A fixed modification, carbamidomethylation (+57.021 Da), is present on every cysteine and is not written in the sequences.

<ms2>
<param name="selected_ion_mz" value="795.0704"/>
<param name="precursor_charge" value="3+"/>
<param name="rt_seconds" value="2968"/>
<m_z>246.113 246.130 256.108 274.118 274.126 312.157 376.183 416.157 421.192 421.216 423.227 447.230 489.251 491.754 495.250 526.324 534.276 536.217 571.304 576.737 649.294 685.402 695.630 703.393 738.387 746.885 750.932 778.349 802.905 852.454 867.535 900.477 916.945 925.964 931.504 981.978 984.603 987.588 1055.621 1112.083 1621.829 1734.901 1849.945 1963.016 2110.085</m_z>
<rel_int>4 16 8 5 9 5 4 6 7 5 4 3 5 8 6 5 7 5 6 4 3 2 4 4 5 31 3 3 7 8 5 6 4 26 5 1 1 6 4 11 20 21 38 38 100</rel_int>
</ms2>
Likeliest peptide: CIFLDLEPTVVDEVRTGTYR, probability 90%
PTMs: only the fixed ones | Molecular formula: C105H167N27O34S | Precursor error: +0.2 ppm | Matched intensity: 70% | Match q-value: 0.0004 | Neutral mass: 2382.189 Da | Residues the ladder does not order: P8-E13, V14-R20
Fragment matches:
m/z 2110.09: y18
m/z 1849.95: y16
m/z 1963.02: y17
m/z 746.89: y13(2+)
m/z 1734.90: y15
m/z 1621.83: y14
m/z 246.13: a2
m/z 1112.08: y19(2+)
m/z 256.11: b2-18
m/z 852.45: y7
m/z 802.91: y14-17(2+)
m/z 421.19: b3
m/z 534.28: b4
m/z 738.39: y13-17(2+)
m/z 274.12: b2
m/z 421.22: y3-18
m/z 916.95: y16-17(2+)
m/z 649.29: b5

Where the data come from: Species: Chlamydomonas reinhardtii. Sample details: material: purified mitochondria; extract: immunoprecipitation eluate. Cleavage enzyme: trypsin. Recorded on Q Exactive.